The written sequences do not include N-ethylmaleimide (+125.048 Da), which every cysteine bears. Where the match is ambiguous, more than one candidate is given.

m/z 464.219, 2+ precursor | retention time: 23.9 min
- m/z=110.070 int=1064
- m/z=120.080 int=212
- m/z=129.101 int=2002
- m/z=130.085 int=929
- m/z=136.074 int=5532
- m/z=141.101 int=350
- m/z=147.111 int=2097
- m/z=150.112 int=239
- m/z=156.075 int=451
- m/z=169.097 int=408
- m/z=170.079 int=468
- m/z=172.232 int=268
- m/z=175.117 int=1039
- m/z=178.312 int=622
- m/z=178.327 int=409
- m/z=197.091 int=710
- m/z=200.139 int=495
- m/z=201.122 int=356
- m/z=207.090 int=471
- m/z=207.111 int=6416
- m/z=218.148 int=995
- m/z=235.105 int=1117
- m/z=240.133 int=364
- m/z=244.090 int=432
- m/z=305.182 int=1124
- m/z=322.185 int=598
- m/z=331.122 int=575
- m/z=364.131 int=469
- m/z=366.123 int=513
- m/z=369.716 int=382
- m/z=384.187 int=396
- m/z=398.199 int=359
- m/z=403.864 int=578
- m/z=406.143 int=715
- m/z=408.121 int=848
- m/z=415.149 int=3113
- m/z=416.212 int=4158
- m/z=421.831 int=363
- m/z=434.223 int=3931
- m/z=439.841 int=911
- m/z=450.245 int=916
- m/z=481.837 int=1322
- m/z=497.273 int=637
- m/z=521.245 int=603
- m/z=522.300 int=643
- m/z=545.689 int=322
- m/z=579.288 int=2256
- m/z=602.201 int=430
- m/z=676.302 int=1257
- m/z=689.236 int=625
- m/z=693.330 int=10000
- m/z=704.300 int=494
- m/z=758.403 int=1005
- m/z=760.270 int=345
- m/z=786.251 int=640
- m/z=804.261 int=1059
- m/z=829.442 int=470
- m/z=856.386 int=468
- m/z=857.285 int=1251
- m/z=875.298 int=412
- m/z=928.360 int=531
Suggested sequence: AYNEQFR (prob. 0.99)
Chemical formula: C41H58N12O13
Calculated monoisotopic mass: 926.4246 Da
Matched intensity: 42%
Cleavages seen: 6 of 6
Neutral mass: 926.423 Da
Identified fragments: 175.117 -> y1 | 322.185 -> y2 | 450.245 -> y3 | 579.288 -> y4 | 693.330 -> y5 | 856.386 -> y6 | 235.105 -> b2 | 676.302 -> y5-NH3 | 207.111 -> a2 | 244.090 -> int(NE) | 120.080 -> F immonium | 136.074 -> Y immonium

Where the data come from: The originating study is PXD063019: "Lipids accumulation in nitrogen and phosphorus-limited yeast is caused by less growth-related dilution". Organisms in this study: Yarrowia lipolytica and Rhodotorula toruloides. The sample: strain: IFO0880; material: cells; method: label-free data-dependent acquisition, Orbitrap Fusion Lumos. Enzyme used for proteolysis: trypsin. These are HCD spectra.